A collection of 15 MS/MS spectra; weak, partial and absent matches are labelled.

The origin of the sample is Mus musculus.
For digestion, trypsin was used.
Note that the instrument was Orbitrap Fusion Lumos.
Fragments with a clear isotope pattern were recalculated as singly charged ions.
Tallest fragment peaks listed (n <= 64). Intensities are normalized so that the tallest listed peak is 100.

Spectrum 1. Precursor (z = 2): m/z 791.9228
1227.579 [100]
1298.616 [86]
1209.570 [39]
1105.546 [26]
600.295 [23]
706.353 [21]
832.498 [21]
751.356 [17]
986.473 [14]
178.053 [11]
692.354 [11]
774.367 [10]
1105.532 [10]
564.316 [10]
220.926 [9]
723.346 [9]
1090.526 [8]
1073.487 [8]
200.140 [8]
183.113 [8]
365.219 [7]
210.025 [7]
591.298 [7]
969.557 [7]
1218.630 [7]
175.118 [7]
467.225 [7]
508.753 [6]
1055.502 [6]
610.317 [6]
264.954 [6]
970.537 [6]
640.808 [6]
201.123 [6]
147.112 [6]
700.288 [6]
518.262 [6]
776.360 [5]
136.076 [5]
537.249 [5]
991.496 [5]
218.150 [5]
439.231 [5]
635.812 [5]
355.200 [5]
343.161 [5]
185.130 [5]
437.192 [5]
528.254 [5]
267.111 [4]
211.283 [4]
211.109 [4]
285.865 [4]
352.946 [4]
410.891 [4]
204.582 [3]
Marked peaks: 147.11 (y1) | 218.15 (y2) | 365.22 (y3) | 832.50 (y8) | 969.56 (y9) | 201.12 (b2) | 467.23 (b4) | 751.36 (b6) | 1105.55 (b10) | 1218.63 (b11) | 200.14 (y2-18) | 183.11 (b2-18) | 508.75 (b9-18^2+) | 439.23 (a4)
First choice: LSEHFHPSVALFAK
Probability correct: 99%
Alternative assignments: none
Intensity explained: 21% | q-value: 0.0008

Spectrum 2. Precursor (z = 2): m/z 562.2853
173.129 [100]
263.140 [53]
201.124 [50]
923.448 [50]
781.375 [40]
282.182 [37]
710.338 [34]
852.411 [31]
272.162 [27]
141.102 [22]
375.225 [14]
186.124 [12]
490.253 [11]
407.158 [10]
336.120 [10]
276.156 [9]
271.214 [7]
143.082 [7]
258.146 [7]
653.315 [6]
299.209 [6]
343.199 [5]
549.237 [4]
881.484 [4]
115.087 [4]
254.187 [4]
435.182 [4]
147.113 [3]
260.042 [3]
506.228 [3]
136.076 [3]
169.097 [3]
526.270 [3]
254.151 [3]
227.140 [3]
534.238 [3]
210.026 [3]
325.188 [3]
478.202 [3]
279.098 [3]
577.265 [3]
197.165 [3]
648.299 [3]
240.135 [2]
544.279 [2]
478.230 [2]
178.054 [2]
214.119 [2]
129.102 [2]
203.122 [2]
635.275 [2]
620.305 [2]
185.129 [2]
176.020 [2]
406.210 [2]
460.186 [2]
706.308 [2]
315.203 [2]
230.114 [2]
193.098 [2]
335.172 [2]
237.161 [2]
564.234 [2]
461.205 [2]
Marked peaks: 147.11 (y1) | 276.16 (y2) | 375.23 (y3) | 490.25 (y4) | 653.32 (y5) | 710.34 (y6) | 781.38 (y7) | 852.41 (y8) | 923.45 (y9) | 201.12 (b2) | 272.16 (b3) | 343.20 (b4) | 129.10 (y1-18) | 258.15 (y2-18) | 254.15 (b3-18) | 325.19 (b4-18) | 173.13 (a2) | 315.20 (a4) | 115.09 (internal-AA-28) | 143.08 (internal-AA) | 185.13 (internal-LA) | 214.12 (internal-AAA) | 279.10 (internal-YD) | 336.12 (internal-GYD) | 407.16 (internal-AGYD) | 136.08 (imm(Y))
First choice: SLAAAGYDVEK
Probability correct: 99%
Alternative assignments: none
Intensity explained: 67% | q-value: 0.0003

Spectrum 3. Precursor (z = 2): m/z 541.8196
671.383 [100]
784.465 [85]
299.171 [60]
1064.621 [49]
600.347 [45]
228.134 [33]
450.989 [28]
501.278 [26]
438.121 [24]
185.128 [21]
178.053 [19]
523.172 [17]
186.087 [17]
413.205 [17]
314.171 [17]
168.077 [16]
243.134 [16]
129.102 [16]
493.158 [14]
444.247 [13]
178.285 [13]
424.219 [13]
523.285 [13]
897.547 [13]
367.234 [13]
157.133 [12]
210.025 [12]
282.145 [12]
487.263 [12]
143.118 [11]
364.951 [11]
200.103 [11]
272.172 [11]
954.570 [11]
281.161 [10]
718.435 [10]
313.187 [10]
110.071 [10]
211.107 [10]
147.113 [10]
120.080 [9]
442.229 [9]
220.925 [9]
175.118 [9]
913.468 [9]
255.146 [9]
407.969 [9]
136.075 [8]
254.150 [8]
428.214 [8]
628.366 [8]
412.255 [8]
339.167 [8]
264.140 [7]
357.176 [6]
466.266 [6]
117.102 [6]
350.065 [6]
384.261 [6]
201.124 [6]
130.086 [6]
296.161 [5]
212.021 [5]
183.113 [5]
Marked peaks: 175.12 (y1) | 272.17 (y2) | 501.28 (y4) | 600.35 (y5) | 671.38 (y6) | 784.47 (y7) | 897.55 (y8) | 954.57 (y9) | 186.09 (b2) | 299.17 (b3) | 412.26 (b4) | 255.15 (y2-17) | 168.08 (b2-18) | 281.16 (b3-18) | 282.15 (b3-17) | 466.27 (b5-17) | 384.26 (a4) | 157.13 (internal-IA-28) | 183.11 (internal-VT-18) | 185.13 (internal-IA) | 201.12 (internal-VT)
First choice: QGIIAVTQPR
Probability correct: 99%
Alternative assignments: none
Intensity explained: 47% | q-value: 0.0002

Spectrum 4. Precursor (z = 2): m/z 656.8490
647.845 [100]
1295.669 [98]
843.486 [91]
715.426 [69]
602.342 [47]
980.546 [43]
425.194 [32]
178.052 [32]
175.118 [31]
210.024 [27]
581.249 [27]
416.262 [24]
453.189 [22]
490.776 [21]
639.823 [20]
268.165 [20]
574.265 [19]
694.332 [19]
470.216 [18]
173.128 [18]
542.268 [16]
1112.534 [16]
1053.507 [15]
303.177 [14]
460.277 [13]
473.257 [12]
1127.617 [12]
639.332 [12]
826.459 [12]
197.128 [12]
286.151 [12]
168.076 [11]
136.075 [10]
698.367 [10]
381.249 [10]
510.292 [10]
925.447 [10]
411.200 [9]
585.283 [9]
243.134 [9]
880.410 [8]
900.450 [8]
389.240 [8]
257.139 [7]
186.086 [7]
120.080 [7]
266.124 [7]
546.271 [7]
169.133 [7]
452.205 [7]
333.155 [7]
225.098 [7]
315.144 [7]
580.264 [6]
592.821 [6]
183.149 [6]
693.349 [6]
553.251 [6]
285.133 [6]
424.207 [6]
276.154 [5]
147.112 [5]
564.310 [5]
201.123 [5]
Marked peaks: 175.12 (y1) | 303.18 (y2) | 416.26 (y3) | 602.34 (y4) | 715.43 (y5) | 843.49 (y6) | 980.55 (y7) | 490.78 (y7^2+) | 1127.62 (y8) | 564.31 (y8^2+) | 592.82 (y9^2+) | 186.09 (b2) | 333.16 (b3) | 470.22 (b4) | 286.15 (y2-17) | 826.46 (y6-17) | 168.08 (b2-18) | 315.14 (b3-18) | 452.21 (b4-18) | 453.19 (b4-17) | 580.26 (b5-18) | 581.25 (b5-17) | 693.35 (b6-18) | 694.33 (b6-17) | 880.41 (b7-17) | 647.85 (precursor-18^2+) | 257.14 (internal-FH-28) | 266.12 (internal-HQ) | 285.13 (internal-FH) | 120.08 (imm(F))
First choice: QGFHQLWLQR
Probability correct: 99%
Alternative assignments: none
Intensity explained: 57% | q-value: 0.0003

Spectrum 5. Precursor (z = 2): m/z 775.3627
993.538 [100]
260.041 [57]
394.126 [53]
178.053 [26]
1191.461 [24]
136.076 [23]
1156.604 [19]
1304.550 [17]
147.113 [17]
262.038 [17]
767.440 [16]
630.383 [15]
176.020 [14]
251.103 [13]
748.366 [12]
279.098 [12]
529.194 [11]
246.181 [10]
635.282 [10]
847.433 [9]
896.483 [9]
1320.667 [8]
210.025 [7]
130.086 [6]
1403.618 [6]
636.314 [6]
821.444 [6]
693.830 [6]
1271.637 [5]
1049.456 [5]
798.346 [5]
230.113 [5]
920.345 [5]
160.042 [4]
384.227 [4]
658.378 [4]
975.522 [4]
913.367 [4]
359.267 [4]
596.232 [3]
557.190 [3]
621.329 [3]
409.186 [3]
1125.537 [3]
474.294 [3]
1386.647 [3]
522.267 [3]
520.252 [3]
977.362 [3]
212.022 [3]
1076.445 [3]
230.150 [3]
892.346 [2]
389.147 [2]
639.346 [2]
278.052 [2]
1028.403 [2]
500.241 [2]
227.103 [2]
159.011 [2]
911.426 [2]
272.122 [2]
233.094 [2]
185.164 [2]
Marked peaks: 147.11 (y1) | 246.18 (y2) | 359.27 (y3) | 474.29 (y4) | 630.38 (y6) | 767.44 (y7) | 384.23 (y7^2+) | 896.48 (y8) | 993.54 (y9) | 1156.60 (y10) | 1271.64 (y11) | 636.31 (y11^2+) | 1386.65 (y12) | 693.83 (y12^2+) | 279.10 (b2) | 394.13 (b3) | 557.19 (b4) | 920.35 (b7) | 977.36 (b8) | 1076.45 (b9) | 1191.46 (b10) | 596.23 (b10^2+) | 1304.55 (b11) | 1403.62 (b12) | 130.09 (y1-17) | 975.52 (y9-18) | 251.10 (a2) | 529.19 (a4) | 892.35 (a7) | 227.10 (internal-PE) | 272.12 (internal-GVD) | 409.19 (internal-HGVD) | 520.25 (internal-PEHGV) | 635.28 (internal-PEHGVD) | 136.08 (imm(Y))
First choice: YDDYPEHGVDIVK
Probability correct: 99%
Alternative assignments: none
Intensity explained: 66% | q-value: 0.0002

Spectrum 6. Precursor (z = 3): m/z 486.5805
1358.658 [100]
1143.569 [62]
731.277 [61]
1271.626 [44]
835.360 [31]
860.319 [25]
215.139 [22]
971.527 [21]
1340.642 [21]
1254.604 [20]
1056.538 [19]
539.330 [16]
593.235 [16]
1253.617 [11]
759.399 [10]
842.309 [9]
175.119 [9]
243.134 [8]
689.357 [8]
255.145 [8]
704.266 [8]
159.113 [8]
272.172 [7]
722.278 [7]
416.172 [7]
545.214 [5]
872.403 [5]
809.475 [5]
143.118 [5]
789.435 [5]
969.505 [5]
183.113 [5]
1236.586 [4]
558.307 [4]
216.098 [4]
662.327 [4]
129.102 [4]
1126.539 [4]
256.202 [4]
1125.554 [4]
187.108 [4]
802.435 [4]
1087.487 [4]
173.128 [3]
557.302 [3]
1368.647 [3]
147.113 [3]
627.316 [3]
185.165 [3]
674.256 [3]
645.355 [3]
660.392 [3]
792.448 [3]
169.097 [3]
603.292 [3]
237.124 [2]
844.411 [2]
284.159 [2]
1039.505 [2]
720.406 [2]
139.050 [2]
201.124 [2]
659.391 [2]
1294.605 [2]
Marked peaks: 175.12 (y1) | 272.17 (y2) | 539.33 (y5) | 809.48 (y7) | 969.51 (y8) | 1056.54 (y9) | 1143.57 (y10) | 1271.63 (y11) | 1358.66 (y12) | 187.11 (b2) | 1087.49 (b10) | 255.15 (y2-17) | 792.45 (y7-17) | 1039.51 (y9-17) | 1125.55 (y10-18) | 1126.54 (y10-17) | 1253.62 (y11-18) | 1254.60 (y11-17) | 627.32 (y11-18^2+) | 1340.64 (y12-18) | 169.10 (b2-18) | 159.11 (a2) | 216.10 (internal-SQ)
First choice: VSQSSC(+57.02)NRPAVPR
Probability correct: 99%
Alternative assignments: none
Intensity explained: 53% | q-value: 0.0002

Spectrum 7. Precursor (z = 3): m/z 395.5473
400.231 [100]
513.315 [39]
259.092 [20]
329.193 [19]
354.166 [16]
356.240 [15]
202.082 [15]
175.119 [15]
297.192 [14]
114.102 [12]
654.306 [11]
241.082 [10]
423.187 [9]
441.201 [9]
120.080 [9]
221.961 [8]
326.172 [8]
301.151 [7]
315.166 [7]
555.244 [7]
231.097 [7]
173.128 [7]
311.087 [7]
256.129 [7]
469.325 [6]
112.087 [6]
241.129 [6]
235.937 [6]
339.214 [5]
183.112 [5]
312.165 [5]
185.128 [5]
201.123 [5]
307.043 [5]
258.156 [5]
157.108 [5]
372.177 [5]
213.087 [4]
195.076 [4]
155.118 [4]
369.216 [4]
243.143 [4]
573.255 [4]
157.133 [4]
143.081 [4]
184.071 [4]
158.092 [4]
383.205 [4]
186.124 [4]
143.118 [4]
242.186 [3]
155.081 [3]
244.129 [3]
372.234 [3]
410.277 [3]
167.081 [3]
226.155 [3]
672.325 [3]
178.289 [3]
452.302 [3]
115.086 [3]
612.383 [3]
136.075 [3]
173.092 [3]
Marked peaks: 175.12 (y1) | 400.23 (y3) | 513.32 (y4) | 315.17 (b3) | 672.33 (b6) | 157.11 (y1-18) | 158.09 (y1-17) | 383.21 (y3-17) | 369.22 (y6-18^2+) | 654.31 (b6-18) | 112.09 (imm(R-17))
First choice: VQSDLELPQR
Probability correct: 90%
Alternative assignments: none
Intensity explained: 36% | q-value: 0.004

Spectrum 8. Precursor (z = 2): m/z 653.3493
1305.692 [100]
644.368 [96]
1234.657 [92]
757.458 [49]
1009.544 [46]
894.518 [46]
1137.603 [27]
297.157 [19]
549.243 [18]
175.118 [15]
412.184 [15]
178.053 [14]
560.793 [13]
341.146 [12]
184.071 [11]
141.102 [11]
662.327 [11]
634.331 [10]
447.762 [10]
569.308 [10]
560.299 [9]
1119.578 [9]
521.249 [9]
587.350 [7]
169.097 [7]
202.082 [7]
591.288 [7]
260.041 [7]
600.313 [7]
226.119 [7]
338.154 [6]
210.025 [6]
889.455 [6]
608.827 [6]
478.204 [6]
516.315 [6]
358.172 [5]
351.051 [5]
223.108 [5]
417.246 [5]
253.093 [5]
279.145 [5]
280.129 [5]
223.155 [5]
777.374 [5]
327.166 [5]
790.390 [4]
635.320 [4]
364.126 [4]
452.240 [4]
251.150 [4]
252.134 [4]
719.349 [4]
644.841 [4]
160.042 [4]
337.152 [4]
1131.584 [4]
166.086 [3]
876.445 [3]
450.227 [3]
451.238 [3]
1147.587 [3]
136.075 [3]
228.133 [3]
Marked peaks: 175.12 (y1) | 417.25 (y3) | 516.32 (y4) | 587.35 (y5) | 644.37 (y6) | 757.46 (y7) | 894.52 (y8) | 447.76 (y8^2+) | 1009.54 (y9) | 1137.60 (y10) | 569.31 (y10^2+) | 1234.66 (y11) | 169.10 (b2) | 297.16 (b3) | 412.18 (b4) | 549.24 (b5) | 662.33 (b6) | 719.35 (b7) | 790.39 (b8) | 889.46 (b9) | 1131.58 (b11) | 560.30 (y10-18^2+) | 560.79 (y10-17^2+) | 608.83 (y11-18^2+) | 279.15 (b3-18) | 280.13 (b3-17) | 141.10 (a2) | 521.25 (a5) | 634.33 (a6) | 644.84 (precursor-17^2+) | 1305.69 (precursor) | 223.16 (internal-HI-28) | 226.12 (internal-PQ) | 228.13 (internal-GAV) | 251.15 (internal-HI) | 253.09 (internal-DH) | 341.15 (internal-PQD) | 478.20 (internal-PQDH) | 591.29 (internal-PQDHI)
First choice: APQDHIGAVLER
Probability correct: 99%
Alternative assignments: none
Intensity explained: 84% | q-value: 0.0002

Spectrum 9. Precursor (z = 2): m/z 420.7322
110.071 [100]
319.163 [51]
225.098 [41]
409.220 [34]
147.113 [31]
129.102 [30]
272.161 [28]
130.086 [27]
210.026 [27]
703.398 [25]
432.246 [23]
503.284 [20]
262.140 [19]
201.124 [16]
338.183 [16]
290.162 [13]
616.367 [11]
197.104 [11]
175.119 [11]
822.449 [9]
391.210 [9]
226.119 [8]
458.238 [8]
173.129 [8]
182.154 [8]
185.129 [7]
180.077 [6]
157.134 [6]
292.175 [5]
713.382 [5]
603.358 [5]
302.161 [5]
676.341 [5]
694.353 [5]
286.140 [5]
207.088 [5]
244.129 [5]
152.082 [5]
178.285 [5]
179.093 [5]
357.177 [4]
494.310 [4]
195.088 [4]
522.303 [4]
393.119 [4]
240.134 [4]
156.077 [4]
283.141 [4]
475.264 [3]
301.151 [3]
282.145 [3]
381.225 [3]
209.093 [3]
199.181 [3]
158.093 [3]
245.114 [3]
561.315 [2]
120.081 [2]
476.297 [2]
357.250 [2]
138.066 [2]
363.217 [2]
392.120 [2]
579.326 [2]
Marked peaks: 147.11 (y1) | 262.14 (y2) | 319.16 (y3) | 432.25 (y4) | 503.28 (y5) | 616.37 (y6) | 703.40 (y7) | 225.10 (b2) | 338.18 (b3) | 409.22 (b4) | 522.30 (b5) | 579.33 (b6) | 694.35 (b7) | 129.10 (y1-18) | 130.09 (y1-17) | 244.13 (y2-18) | 245.11 (y2-17) | 301.15 (y3-18) | 207.09 (b2-18) | 391.21 (b4-18) | 561.32 (b6-18) | 676.34 (b7-18) | 197.10 (a2) | 381.23 (a4) | 494.31 (a5) | 157.13 (internal-LA-28) | 173.13 (internal-SL-28) | 185.13 (internal-LA) | 201.12 (internal-SL) | 272.16 (internal-SLA) | 286.14 (internal-IGD) | 357.18 (internal-AIGD) | 110.07 (imm(H))
First choice: HSLAIGDK
Probability correct: 99%
Alternative assignments: none
Intensity explained: 77% | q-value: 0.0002

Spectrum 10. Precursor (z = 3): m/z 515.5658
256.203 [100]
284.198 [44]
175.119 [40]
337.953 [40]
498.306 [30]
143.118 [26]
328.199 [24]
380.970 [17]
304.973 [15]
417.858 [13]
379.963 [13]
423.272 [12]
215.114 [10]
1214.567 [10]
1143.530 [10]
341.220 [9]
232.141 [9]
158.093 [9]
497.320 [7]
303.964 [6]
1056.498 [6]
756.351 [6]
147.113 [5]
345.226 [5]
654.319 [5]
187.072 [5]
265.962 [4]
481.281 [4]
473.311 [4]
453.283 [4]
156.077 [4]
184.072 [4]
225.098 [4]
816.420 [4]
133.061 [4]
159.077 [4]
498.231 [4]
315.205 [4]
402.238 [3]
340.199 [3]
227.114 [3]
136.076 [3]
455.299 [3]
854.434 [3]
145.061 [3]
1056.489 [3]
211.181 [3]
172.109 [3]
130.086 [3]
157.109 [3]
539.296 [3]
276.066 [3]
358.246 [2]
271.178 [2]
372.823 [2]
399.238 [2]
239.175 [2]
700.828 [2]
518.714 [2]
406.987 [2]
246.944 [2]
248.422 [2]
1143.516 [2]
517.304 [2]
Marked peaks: 147.11 (y1) | 315.21 (y3) | 402.24 (y4) | 539.30 (y5) | 654.32 (y6) | 854.43 (y8) | 1056.50 (y10) | 1143.53 (y11) | 1214.57 (y12) | 700.83 (y14^2+) | 145.06 (b2) | 130.09 (y1-17) | 184.07 (b3-18)
First choice: GSGEASSDSIDHSPAK
Probability correct: 90%
Alternative assignments: none
Intensity explained: 10% | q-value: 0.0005

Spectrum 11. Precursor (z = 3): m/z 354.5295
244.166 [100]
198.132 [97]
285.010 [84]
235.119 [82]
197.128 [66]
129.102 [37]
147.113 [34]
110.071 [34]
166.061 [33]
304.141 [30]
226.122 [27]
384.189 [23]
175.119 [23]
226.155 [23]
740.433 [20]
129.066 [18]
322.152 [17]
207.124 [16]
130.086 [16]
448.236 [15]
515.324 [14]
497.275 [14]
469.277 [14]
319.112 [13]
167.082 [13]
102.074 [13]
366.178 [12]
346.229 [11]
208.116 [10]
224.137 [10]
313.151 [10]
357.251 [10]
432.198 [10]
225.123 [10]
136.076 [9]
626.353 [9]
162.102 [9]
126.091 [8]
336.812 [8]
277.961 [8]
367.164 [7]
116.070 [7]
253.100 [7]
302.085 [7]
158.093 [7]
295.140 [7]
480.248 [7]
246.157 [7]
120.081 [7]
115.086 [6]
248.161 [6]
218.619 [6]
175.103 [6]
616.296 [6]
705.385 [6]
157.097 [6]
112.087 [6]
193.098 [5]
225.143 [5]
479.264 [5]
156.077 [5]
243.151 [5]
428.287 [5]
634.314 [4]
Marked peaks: 147.11 (y1) | 244.17 (y2) | 357.25 (y3) | 428.29 (y4) | 515.32 (y5) | 740.43 (y7) | 322.15 (b3) | 129.10 (y1-18) | 130.09 (y1-17) | 226.16 (y2-18) | 626.35 (y6-17) | 479.26 (y9-17^2+) | 167.08 (b2-18) | 304.14 (b3-18) | 157.10 (a2) | 295.14 (internal-PQS-18) | 313.15 (internal-PQS) | 384.19 (internal-PQSA) | 497.28 (internal-PQSAL) | 110.07 (imm(H))
First choice: SPHPQSALPK
Probability correct: 99%
Alternative assignments: none
Intensity explained: 37% | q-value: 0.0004

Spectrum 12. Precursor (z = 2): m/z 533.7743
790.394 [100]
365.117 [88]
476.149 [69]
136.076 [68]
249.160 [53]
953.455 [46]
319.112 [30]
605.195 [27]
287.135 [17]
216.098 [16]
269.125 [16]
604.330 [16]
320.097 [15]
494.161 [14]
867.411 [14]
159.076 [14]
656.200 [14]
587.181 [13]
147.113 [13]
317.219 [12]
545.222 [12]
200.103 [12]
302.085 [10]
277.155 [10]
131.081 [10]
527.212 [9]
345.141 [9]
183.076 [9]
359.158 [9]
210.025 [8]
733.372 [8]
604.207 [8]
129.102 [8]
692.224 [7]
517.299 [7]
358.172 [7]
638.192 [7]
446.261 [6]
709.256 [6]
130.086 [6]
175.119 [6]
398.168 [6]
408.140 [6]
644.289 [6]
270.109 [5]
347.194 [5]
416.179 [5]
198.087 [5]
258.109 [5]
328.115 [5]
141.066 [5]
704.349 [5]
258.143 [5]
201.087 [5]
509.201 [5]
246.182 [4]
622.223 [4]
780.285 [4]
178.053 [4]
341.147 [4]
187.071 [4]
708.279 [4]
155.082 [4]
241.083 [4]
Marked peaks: 147.11 (y1) | 246.18 (y2) | 317.22 (y3) | 446.26 (y4) | 517.30 (y5) | 604.33 (y6) | 733.37 (y7) | 790.39 (y8) | 953.46 (y9) | 277.16 (b2) | 129.10 (y1-18) | 130.09 (y1-17) | 249.16 (a2) | 345.14 (internal-GESA) | 359.16 (internal-SAEA) | 136.08 (imm(Y))
First choice: IYGESAEAVK
Probability correct: 99%
Alternative assignments: none
Intensity explained: 40% | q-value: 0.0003

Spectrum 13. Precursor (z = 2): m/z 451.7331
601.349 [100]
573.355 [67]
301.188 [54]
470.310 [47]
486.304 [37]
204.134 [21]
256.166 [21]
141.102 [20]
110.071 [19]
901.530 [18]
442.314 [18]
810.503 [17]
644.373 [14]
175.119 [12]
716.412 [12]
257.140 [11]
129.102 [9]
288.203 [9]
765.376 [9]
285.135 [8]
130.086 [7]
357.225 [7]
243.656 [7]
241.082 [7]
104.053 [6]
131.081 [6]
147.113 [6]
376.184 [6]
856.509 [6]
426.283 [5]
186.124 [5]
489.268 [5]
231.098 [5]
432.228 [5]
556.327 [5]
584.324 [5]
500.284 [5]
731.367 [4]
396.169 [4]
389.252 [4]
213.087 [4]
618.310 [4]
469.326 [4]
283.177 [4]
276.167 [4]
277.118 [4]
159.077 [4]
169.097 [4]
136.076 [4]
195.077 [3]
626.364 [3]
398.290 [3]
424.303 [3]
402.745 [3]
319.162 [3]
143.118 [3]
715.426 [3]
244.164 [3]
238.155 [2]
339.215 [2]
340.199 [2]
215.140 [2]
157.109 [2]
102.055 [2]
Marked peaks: 175.12 (y1) | 276.17 (y2) | 389.25 (y3) | 486.30 (y4) | 243.66 (y4^2+) | 644.37 (y6) | 157.11 (y1-18) | 626.36 (y6-18) | 241.08 (b2-18) | 102.06 (a1) | 231.10 (a2)
First choice: EEGTPLTR
Probability correct: 90%
Alternative assignments: none
Intensity explained: 14% | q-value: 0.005

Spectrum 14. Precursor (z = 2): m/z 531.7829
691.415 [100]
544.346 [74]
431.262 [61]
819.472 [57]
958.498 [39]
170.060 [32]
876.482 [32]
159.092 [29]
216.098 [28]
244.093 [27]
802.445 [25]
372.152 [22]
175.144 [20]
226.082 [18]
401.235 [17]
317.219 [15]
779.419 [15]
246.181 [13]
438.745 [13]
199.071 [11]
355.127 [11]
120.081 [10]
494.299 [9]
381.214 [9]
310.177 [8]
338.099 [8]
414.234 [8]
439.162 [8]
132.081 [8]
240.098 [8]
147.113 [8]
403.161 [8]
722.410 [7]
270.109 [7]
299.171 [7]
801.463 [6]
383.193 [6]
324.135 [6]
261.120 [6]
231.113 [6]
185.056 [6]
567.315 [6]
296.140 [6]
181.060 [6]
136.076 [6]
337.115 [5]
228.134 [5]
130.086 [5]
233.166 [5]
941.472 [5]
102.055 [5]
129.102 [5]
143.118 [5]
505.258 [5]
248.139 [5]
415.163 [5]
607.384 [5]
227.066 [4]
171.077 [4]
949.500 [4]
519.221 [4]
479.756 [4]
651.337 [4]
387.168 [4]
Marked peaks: 147.11 (y1) | 310.18 (y2) | 381.21 (y3) | 494.30 (y4) | 607.38 (y5) | 722.41 (y6) | 876.48 (y8) | 438.75 (y8^2+) | 129.10 (y1-18) | 130.09 (y1-17) | 136.08 (imm(Y)) | 159.09 (imm(W))
First choice: WPGDILAYK
Probability correct: 99%
Alternative assignments: none
Intensity explained: 15% | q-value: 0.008

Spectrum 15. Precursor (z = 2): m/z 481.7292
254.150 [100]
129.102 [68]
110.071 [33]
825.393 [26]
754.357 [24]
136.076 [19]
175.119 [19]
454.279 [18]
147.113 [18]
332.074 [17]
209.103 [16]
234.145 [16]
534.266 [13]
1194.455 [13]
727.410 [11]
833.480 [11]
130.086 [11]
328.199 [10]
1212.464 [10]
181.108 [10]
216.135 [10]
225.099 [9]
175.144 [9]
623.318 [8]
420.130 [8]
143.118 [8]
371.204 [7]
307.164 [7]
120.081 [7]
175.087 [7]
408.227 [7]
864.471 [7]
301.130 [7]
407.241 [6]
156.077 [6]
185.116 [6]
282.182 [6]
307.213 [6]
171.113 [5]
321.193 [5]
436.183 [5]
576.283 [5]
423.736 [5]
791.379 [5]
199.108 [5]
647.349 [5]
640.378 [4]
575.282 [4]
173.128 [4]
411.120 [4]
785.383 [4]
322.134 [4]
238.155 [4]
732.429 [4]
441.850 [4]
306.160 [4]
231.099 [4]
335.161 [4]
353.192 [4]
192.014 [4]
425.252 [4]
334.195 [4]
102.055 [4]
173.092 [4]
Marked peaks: 175.12 (y1) | 623.32 (y5) | 754.36 (y6) | 825.39 (y7) | 209.10 (b2) | 436.18 (y3-17) | 534.27 (y4-18) | 322.13 (b3-18) | 181.11 (a2) | 110.07 (imm(H)) | 136.08 (imm(Y))
First choice: HAMAVYDR
Probability correct: 75%
Alternative assignments: none